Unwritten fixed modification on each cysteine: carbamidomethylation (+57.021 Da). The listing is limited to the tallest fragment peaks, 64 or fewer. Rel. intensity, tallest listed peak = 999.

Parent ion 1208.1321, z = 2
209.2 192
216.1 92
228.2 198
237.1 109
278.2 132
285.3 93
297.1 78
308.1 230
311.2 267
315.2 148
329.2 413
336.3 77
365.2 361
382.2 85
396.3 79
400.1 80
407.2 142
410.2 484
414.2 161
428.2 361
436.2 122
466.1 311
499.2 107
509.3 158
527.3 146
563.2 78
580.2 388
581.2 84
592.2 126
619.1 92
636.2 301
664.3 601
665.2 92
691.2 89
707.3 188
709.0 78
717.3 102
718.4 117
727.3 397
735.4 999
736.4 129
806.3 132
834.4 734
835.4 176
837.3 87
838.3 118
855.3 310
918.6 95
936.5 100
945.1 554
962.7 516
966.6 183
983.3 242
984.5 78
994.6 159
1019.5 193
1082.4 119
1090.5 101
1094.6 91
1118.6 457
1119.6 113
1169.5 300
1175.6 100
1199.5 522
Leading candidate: LNTVVHAVQGVGASVQQFNTSMK, probability 99%
Modifications: none
Formula: C104H171N31O33S
Precursor mass error: +5.0 ppm
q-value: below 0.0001
Assignments:
209.2 192 ?
216.1 92 ?
228.2 198 b2+
237.1 109 ?
278.2 132 y2+
285.3 93 ?
297.1 78 ?
308.1 230 ?
311.2 267 b3-H2O+
315.2 148 ?
329.2 413 b3+
336.3 77 ?
365.2 361 y3+
382.2 85 ?
396.3 79 ?
400.1 80 a4+
407.2 142 ?
410.2 484 b4-H2O+
414.2 161 ?
428.2 361 b4+
436.2 122 ?
466.1 311 y4+
499.2 107 a5+
509.3 158 b5-H2O+
527.3 146 b5+
563.2 78 y5-NH3+
580.2 388 y5+
581.2 84 y5+ iso1
592.2 126 ?
619.1 92 ?
636.2 301 ?
664.3 601 b6+
665.2 92 b6+ iso1
691.2 89 ?
707.3 188 a7+
709.0 78 ?
717.3 102 b7-H2O+
718.4 117 b7-NH3+
727.3 397 y6+
735.4 999 b7+
736.4 129 b7+ iso1
806.3 132 a8+
834.4 734 b8+
835.4 176 b8+ iso1
837.3 87 y7-H2O+
838.3 118 y7-NH3+
855.3 310 y7+
918.6 95 b18++
936.5 100 ?
945.1 554 y18++
962.7 516 ?
966.6 183 ?
983.3 242 y8+
984.5 78 y8+ iso1
994.6 159 y19++
1019.5 193 b10+
1082.4 119 y9+
1090.5 101 a11+
1094.6 91 y21++
1118.6 457 b11+
1119.6 113 b11+ iso1
1169.5 300 y10+
1175.6 100 b12+
1199.5 522 precursor-H2O++

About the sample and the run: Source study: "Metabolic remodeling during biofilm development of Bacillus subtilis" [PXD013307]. Sample source (organism): Bacillus subtilis subsp. subtilis NCIB 3610 = ATCC 6051 = DSM 10. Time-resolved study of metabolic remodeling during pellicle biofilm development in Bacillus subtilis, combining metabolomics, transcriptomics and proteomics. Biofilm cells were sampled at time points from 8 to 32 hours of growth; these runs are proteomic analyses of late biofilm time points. Experimental condition: strain: NCIB 3610; material: pellicle biofilm cells; time: 32 h. The protease here was trypsin. Fragmentation | HCD. Fragment masses are of low resolution, good to about 0.5 m/z.